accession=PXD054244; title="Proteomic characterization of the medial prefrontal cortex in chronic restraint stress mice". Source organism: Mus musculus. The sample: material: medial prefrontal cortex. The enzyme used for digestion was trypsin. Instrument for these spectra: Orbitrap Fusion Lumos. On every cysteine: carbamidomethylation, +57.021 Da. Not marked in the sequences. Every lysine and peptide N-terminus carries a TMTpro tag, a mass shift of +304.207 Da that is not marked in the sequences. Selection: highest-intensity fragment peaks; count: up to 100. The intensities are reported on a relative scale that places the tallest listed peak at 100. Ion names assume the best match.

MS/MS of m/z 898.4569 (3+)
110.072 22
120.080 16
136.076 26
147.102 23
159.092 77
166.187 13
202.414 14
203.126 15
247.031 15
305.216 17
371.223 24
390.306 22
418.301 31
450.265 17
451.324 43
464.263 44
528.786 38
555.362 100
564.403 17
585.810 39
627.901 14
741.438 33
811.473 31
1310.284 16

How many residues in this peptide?
Its length is 16 residues.

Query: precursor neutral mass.
Mass (neutral) 2692.349 Da, computed as (m/z − 1.00728) × 3.

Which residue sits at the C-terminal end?
It is lysine (K).

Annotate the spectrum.
451.32 -> y1, 564.40 -> y2, 811.47 -> y4, 418.30 -> b1, 555.36 -> b2, 741.44 -> b3, 371.22 -> b3++, 464.26 -> b4++, 528.79 -> b5++, 585.81 -> b6++, 390.31 -> a1, 110.07 -> imm H, 120.08 -> imm F, 136.08 -> imm Y, 159.09 -> imm W, 305.22 -> whole tag

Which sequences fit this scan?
{"IHWWENVYGFDMSCIK": "confident"}

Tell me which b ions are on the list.
b1, b2, b3, b4, b5 and b6.